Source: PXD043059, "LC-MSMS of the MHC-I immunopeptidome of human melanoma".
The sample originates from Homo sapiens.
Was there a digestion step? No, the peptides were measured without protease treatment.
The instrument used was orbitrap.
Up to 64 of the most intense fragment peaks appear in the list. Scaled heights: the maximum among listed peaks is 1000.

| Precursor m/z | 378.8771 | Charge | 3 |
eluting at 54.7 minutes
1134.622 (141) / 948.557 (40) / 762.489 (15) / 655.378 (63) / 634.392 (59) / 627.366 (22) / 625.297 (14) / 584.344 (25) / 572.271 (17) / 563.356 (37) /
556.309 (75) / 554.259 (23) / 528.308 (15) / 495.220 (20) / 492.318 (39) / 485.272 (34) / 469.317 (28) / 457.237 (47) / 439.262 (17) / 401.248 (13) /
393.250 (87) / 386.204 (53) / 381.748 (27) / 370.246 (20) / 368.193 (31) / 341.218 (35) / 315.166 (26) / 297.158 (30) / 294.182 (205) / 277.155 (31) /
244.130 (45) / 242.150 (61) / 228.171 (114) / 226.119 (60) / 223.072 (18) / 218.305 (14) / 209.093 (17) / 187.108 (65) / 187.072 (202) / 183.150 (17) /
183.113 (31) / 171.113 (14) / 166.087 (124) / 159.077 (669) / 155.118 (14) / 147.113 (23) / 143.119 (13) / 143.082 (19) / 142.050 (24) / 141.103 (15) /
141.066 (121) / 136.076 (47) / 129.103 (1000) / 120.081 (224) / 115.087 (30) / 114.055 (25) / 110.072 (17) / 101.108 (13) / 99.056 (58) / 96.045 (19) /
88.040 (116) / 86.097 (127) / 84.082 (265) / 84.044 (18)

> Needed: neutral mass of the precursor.
1133.609 Da, which is the difference m/z − 1.00728 multiplied by 3.

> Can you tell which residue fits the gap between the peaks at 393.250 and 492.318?
The observed gap, 99.068, agrees with the residue mass of valine (V), 99.068.

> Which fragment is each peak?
[(159.077, "a(2)"), (84.082, "immonium K-NH3"), (120.081, "immonium F"), (294.182, "y(2)"), (187.072, "b(2)"), (1134.622, "precursor"), (166.087, "y(1)"), (88.040, "a(1)"), (228.171, "VK internal"), (393.250, "y(3)"), (242.150, "AAV internal"), (634.392, "y(6)"), (386.204, "AADK internal"), (244.130, "DK internal"), (948.557, "y(9)"), (492.318, "y(4)"), (563.356, "y(5)"), (341.218, "AAVV internal"), (485.272, "b(10)++"), (277.155, "y(2)-NH3"), (115.087, "AA-CO internal"), (381.748, "y(7)++"), (315.166, "ADK internal"), (554.259, "b(6)-H2O"), (370.246, "KAAV internal"), (143.082, "AA internal"), (572.271, "b(6)"), (439.262, "y(8)++"), (762.489, "y(7)"), (171.113, "AV internal"), (625.297, "b(7)-H2O"), (101.108, "immonium K"), (143.119, "AV-CO internal")]

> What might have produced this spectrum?
DAADKAAVVKF - 0.99

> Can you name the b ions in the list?
b2, b6 and b10.